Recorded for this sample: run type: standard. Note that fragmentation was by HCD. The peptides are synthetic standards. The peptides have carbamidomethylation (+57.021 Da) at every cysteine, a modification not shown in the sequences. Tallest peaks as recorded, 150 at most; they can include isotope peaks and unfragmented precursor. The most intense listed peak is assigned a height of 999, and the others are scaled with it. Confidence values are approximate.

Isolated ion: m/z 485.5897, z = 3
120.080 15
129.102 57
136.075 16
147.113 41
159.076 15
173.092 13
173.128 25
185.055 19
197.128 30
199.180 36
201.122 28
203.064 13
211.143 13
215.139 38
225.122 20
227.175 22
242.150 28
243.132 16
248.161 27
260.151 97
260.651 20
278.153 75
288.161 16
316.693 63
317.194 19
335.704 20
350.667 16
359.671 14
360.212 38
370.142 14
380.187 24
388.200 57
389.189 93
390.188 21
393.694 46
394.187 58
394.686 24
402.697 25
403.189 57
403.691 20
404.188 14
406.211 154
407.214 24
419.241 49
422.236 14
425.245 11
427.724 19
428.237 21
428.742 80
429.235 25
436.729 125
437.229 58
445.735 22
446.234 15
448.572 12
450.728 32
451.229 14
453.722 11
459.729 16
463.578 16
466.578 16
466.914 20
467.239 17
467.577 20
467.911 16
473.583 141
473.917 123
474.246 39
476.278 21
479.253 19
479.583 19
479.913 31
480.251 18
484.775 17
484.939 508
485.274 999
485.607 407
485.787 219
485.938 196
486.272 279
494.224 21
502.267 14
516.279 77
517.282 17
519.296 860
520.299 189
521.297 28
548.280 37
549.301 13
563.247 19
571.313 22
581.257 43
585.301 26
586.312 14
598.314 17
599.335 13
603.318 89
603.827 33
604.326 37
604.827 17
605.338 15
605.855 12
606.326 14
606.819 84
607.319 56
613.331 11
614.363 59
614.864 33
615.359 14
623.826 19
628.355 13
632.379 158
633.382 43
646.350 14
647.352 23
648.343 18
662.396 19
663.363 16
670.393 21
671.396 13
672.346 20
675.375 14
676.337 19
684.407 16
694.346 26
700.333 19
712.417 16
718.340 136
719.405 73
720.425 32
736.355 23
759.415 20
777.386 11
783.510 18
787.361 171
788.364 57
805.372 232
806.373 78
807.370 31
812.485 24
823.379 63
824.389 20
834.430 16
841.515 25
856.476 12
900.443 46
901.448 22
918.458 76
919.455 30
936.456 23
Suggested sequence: EIKYSDSLLQMK
Conf.: very strong, 99%
Not ruled out: none found
Mods: none; Molecular formula: C64H107N15O21S; Precursor mass error: -1.0 ppm; Neutral mass: 1453.747 Da; Residues whose order the peaks leave open: K3-S5
Ions assigned:
129.102 → y1-H2O
136.075 → immonium Y
147.113 → y1
173.128 → int(SL-CO)
185.055 → int(SD-H2O)
199.180 → int(LL-CO)
201.122 → int(SL)
203.064 → int(SD)
215.139 → a2
225.122 → b2-H2O
227.175 → int(LL)
242.150 → int(LQ)
243.132 → b2
260.151 → y4++
260.651 → y4++ iso1
278.153 → y2
316.693 → y5++
317.194 → y5++ iso1
359.671 → b6-H2O++
360.212 → y6++
388.200 → y3-H2O
389.189 → y3-NH3
390.188 → y3-NH3 iso1
403.189 → b7-H2O++
403.691 → b7-H2O++ iso1
406.211 → y3
407.214 → y3 iso1
429.235 → int(DSLL)
459.729 → b8-H2O++
479.913 → precursor-NH3+++
480.251 → precursor-NH3+++ iso1
486.272 → int(LLQM)
494.224 → int(KYSD)
502.267 → y4-NH3
516.279 → b4-H2O
517.282 → b4-H2O iso1
519.296 → y4
520.299 → y4 iso1
521.297 → y4 iso2
598.314 → y10-NH3++
603.318 → b5-H2O
604.326 → b5-H2O iso1
606.819 → y10++
607.319 → y10++ iso1
632.379 → y5
633.382 → y5 iso1
663.363 → y11++
718.340 → b6-H2O
719.405 → y6
736.355 → b6
805.372 → b7-H2O
806.373 → b7-H2O iso1
807.370 → b7-H2O iso2
823.379 → b7
824.389 → b7 iso1
834.430 → y7
918.458 → b8-H2O
919.455 → b8-H2O iso1
936.456 → b8